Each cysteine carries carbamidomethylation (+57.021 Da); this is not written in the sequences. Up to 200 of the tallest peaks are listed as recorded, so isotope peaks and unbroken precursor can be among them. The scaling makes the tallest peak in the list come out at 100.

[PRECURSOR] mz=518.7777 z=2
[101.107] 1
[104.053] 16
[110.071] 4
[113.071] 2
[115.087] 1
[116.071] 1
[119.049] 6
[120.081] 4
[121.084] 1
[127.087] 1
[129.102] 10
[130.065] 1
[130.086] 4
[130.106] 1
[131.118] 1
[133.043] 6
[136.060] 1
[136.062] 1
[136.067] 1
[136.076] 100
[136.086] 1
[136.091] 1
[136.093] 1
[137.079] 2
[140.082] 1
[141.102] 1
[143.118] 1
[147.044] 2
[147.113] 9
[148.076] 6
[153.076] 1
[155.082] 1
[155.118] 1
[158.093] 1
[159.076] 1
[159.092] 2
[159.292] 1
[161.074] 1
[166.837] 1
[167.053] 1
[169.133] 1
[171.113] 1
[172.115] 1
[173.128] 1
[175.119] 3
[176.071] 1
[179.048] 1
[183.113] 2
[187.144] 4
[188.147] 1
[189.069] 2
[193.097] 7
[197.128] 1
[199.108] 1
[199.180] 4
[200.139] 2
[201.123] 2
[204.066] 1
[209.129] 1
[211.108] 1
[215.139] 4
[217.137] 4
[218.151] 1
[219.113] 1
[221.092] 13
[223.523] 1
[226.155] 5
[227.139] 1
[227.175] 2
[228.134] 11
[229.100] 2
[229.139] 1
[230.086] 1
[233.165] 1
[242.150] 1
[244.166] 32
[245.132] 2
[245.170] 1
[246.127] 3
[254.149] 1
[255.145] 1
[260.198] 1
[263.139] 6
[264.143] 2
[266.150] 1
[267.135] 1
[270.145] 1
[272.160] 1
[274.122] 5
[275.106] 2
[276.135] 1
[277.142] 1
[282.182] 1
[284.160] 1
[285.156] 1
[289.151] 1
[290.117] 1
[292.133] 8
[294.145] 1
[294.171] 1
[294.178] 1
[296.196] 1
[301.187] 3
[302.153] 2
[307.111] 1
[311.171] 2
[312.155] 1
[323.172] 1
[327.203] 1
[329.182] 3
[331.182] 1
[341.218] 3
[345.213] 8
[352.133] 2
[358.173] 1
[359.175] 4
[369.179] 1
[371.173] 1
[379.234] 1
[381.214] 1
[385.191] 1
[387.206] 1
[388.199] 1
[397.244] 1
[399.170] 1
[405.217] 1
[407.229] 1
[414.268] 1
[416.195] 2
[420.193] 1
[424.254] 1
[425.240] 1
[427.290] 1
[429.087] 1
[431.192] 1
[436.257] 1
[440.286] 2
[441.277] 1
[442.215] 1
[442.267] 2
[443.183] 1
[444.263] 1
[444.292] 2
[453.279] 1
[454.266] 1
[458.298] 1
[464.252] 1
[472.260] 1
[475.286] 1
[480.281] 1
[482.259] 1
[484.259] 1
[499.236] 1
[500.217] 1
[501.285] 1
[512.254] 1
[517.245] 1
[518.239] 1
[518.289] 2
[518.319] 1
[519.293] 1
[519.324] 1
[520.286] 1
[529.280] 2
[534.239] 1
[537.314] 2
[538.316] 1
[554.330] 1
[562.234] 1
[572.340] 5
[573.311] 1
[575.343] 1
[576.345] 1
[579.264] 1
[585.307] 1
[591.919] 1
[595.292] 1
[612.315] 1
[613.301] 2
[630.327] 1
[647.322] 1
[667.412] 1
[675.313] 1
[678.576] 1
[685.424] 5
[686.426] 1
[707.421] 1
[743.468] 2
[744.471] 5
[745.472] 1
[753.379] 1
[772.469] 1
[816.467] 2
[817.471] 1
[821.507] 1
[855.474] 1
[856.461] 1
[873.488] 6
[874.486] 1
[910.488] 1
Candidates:
1) YGMLNLTPK | very high
Elemental formula: C47H77N11O13S
Calculated mass: 1035.5423 Da
Precursor mass error: -1.4 ppm
Bonds covered: 8 of 8
Taxon: Homo sapiens
Stretches of unproven order: none
Peak labels:
| m/z | ion |
|---|---|
| 101.107 | imm K |
| 104.053 | imm M |
| 129.102 | y1-H2O |
| 130.086 | y1-NH3 |
| 130.106 | y1-H2O iso1 |
| 136.076 | imm Y |
| 147.113 | y1 |
| 161.074 | int GM-CO |
| 171.113 | int TP-CO |
| 187.144 | int LT-CO |
| 188.147 | int LT-CO iso1 |
| 189.069 | int GM |
| 193.097 | a2 |
| 197.128 | int LT-H2O |
| 199.108 | int TP |
| 200.139 | int LN-CO |
| 215.139 | int LT |
| 217.137 | int ML-CO |
| 221.092 | b2 |
| 226.155 | y2-H2O |
| 227.139 | y2-NH3 |
| 228.134 | int LN |
| 229.139 | int LN iso1 |
| 244.166 | y2 |
| 245.132 | int ML |
| 245.170 | y2 iso1 |
| 302.153 | int GML |
| 311.171 | int NLT-H2O |
| 327.203 | y3-H2O |
| 329.182 | int NLT |
| 341.218 | int LNL |
| 345.213 | y3 |
| 352.133 | b3 |
| 359.175 | int MLN |
| 416.195 | int GMLN |
| 440.286 | y4-H2O |
| 442.267 | int LNLT |
| 458.298 | y4 |
| 472.260 | int MLNL |
| 554.330 | y5-H2O |
| 562.234 | b5-NH3 |
| 572.340 | y5 |
| 579.264 | b5 |
| 667.412 | y6-H2O |
| 675.313 | b6-NH3 |
| 685.424 | y6 |
| 686.426 | y6 iso1 |
| 816.467 | y7 |
| 817.471 | y7 iso1 |
| 855.474 | y8-H2O |
| 856.461 | y8-NH3 |
| 873.488 | y8 |
| 874.486 | y8 iso1 |

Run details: Sampled organism(s): Homo sapiens. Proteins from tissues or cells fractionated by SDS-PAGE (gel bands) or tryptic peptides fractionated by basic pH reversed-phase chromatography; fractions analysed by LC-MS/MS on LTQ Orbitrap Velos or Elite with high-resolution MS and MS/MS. Conditions of this sample: clinical group: histologically normal; time: adult; material: monocytes; extract: basic reversed-phase peptide fractionation; method: basic reversed-phase fractionation, LTQ Orbitrap Velos; fraction: 17. The peptide ions were fragmented by HCD.